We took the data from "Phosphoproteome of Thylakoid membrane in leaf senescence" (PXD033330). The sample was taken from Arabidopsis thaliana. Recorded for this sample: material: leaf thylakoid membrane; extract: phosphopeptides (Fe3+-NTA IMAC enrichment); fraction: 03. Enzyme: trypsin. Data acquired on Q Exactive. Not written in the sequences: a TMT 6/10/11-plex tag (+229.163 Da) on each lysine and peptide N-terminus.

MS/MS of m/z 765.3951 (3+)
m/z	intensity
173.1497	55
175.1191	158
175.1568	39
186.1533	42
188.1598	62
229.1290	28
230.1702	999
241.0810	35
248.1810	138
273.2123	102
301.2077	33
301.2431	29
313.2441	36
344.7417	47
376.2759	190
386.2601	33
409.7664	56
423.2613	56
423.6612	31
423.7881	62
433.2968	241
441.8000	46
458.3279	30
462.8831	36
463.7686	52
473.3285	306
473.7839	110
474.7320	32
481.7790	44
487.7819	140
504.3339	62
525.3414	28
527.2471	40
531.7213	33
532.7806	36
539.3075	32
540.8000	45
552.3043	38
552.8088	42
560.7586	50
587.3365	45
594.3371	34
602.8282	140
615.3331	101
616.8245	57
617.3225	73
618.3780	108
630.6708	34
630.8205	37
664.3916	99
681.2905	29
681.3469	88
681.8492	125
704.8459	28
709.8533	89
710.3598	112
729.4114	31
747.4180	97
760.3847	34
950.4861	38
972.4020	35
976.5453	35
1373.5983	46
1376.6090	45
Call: KEEEEEEGEENAGK
Conf.: 0.99
Mods: only the fixed ones | Chemical formula: C87[13C]12H159N20[15N]3O38 | Theoretical neutral mass: 2293.1530 Da | Mass error: +4.6 ppm | Observed mass: 2293.163 Da
Explained peaks: 230.1702 [tag ion]; 433.2968 [y_2]; 376.2759 [y_1]; 487.7819 [b_4(2+)]; 681.8492 [b_7(2+) isotope]; 710.3598 [b_8(2+) isotope]; 618.3780 [y_4]; 747.4180 [y_5]; 709.8533 [b_8(2+)]; 681.3469 [b_7(2+)]; 617.3225 [b_6(2+) isotope]; 504.3339 [y_3]; 616.8245 [b_6(2+)]; 423.2613 [b_3(2+)]; 552.8088 [b_5(2+) isotope]; 552.3043 [b_5(2+)]; 729.4114 [y_5-H2O]